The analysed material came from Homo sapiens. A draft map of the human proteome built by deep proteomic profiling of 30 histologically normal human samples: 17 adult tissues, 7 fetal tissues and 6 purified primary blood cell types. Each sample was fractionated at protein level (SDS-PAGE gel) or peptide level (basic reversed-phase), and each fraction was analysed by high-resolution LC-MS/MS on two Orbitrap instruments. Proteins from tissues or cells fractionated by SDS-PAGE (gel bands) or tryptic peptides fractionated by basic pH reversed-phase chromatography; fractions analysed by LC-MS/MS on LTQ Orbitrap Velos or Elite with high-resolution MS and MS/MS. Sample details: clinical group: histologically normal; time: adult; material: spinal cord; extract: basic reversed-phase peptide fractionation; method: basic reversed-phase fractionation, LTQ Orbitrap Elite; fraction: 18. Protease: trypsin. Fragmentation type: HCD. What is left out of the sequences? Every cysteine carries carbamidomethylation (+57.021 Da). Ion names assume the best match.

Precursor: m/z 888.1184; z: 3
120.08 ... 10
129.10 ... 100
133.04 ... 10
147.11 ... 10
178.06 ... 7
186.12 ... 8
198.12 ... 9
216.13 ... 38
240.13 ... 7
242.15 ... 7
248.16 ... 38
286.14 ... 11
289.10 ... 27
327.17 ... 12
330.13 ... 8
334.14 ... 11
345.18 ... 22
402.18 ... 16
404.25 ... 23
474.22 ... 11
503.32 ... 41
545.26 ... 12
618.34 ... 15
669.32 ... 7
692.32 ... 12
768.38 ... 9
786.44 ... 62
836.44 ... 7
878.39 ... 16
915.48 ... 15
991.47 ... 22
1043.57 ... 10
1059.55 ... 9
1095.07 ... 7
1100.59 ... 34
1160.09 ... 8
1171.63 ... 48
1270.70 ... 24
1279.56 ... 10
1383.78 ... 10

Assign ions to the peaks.
147.11 = y(1) +K; 248.16 = y(2) +T; 404.25 = y(4) +GV; 503.32 = y(5) +V; 618.34 = y(6) +N(+0.98); 786.44 = y(8) +PA; 915.48 = y(9) +E; 1043.57 = y(10) +K; 1100.59 = y(11) +G; 1171.63 = y(12) +A; 1270.70 = y(13) +V; 1383.78 = y(14) +L; 836.44 = y(16)++ +CQ; 1059.55 = y(20)++; 1095.07 = y(21)++ +A; 216.13 = b(2) +SK; 345.18 = b(3) +E; 474.22 = b(4) +E; 545.26 = b(5) +A; 692.32 = b(6) +F; 878.39 = b(8) +DA; 991.47 = b(9) +I; 1279.56 = b(11) +CQ; 129.10 = y(1)-H2O; 198.12 = b(2)-H2O; 327.17 = b(3)-H2O; 186.12 = internal-GK; 242.15 = internal-QL; 286.14 = internal-AN(+0.98)V; 289.10 = internal-CQ; 330.13 = internal-EEA; 334.14 = internal-AFD; 402.18 = internal-ICQ; 120.08 = imm. F; 133.04 = imm. C(cam)

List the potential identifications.
SKEEAFDAICQLVAGKEPAN(+0.98)VGVTK
Confidence in the match: confident

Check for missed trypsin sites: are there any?
The missed-cleavage count is 2, with no cut after K2 and K16.

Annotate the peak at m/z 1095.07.
The ion at m/z 1095.07 is y(21)++, corresponding to the last 21 residues (AFDAICQLVAGKEPANVGVTK), charge 2+.

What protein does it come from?
Tubulin polymerization-promoting protein family member 3 (TPPP3, Q9BW30), residues 91 to 115.

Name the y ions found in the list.
y1, y2, y4, y5, y6, y8, y9, y10, y11, y12, y13, y14, y16, y20 and y21.